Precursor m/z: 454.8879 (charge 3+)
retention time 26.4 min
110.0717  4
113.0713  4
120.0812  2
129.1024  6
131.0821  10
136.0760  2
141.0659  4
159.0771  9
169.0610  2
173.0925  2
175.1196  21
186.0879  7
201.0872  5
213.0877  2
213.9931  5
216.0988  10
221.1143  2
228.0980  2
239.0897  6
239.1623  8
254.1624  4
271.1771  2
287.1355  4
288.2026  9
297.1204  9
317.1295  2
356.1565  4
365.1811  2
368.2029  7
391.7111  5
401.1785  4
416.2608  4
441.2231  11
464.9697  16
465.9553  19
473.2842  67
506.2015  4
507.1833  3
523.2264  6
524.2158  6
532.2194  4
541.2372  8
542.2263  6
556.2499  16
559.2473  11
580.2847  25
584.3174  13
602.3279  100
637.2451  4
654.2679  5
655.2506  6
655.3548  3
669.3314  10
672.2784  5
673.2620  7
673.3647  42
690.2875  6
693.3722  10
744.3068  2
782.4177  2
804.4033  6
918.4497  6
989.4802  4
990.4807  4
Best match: GTSQANMAEGQLR
Confidence: firm
Modified residues: none | Elemental formula: C53H91N19O21S | Calculated mass: 1361.6358 Da | From protein: Glutamyl-tRNA(Gln) amidotransferase subunit B, mitochondrial (GATB, O75879) | Position in protein: 247-259 | Protein's organism: Homo sapiens | Residues the ladder does not order: G1-T2, S3-Q4
Ions assigned:
602.3279	y5
473.2842	y4
673.3647	y6
175.1196	y1
584.3174	y5-H2O
559.2473	b6
216.0988	int(SQ)
131.0821	a2
159.0771	b2
288.2026	y2
541.2372	b6-H2O
673.2620	b7-NH3
186.0879	int(AN)
804.4033	y7
542.2263	b6-NH3
690.2875	b7
918.4497	y8
672.2784	b7-H2O
201.0872	int(AE)
990.4807	y9 isotope
141.0659	b2-H2O
416.2608	y3
287.1355	int(SQA)
989.4802	y9
356.1565	b4-H2O
401.1785	int(SQAN)
655.3548	y6-H2O
173.0925	int(AE-CO)
317.1295	int(ANM)
228.0980	b3-H2O
744.3068	b8-NH3
271.1771	y2-NH3

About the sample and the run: Organism: Homo sapiens. Fragmentation was done with HCD.